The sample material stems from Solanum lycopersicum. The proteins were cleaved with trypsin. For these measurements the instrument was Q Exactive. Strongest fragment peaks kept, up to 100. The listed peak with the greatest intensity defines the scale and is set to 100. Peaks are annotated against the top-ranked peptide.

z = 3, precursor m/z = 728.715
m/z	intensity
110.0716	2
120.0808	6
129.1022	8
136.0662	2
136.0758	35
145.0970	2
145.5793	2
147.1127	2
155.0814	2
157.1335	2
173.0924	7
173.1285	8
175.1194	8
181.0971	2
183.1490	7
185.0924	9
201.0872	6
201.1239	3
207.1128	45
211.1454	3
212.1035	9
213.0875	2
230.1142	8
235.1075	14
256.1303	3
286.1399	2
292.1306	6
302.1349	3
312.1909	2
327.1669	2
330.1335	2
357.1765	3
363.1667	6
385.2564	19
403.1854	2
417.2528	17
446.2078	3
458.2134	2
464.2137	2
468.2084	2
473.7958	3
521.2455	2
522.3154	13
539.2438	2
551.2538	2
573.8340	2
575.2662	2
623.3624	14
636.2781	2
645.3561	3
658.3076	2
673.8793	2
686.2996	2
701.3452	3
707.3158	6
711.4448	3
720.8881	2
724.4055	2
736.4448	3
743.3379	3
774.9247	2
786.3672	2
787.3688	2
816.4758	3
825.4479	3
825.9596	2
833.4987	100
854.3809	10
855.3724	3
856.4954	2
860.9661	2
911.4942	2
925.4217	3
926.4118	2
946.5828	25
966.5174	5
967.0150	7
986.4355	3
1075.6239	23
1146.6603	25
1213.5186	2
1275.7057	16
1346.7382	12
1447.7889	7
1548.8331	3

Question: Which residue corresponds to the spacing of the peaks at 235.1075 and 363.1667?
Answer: The step is 128.0592; glutamine (Q) has residue mass 128.0586 and matches it.

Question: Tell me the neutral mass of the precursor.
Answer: 2183.123 Da = 3 × (m/z − 1.00728).

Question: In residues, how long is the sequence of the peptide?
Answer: The peptide has 20 residues.

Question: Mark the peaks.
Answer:
* 175.12 = y1
* 385.26 = y3
* 522.32 = y4
* 623.36 = y5
* 736.44 = y6
* 833.50 = y7
* 417.25 = y7^2
* 946.58 = y8
* 473.80 = y8^2
* 1075.62 = y9
* 1146.66 = y10
* 573.83 = y10^2
* 1275.71 = y11
* 1346.74 = y12
* 673.88 = y12^2
* 1447.79 = y13
* 724.41 = y13^2
* 1548.83 = y14
* 774.92 = y14^2
* 825.45 = y15^2
* 860.97 = y16^2
* 911.49 = y17^2
* 235.11 = b2
* 363.17 = b3
* 464.21 = b4
* 816.48 = y7-17
* 966.52 = y18-18^2
* 967.02 = y18-17^2
* 446.21 = b4-18
* 207.11 = a2
* 145.10 = internal-TA-28
* 155.08 = internal-TA-18
* 173.09 = internal-TA
* 183.15 = internal-LP-28
* 201.09 = internal-AE
* 211.15 = internal-LP
* 212.10 = internal-QT-18
* 230.11 = internal-QT
* 292.13 = internal-YQ
* 302.13 = internal-TAE
* 312.19 = internal-PIT
* 403.19 = internal-TTAE
* 110.07 = immonium H
* 136.08 = immonium Y

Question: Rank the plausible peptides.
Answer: AYQTATTTAEAELPITHPIR
How sure: very high, 99%
Runners-up: none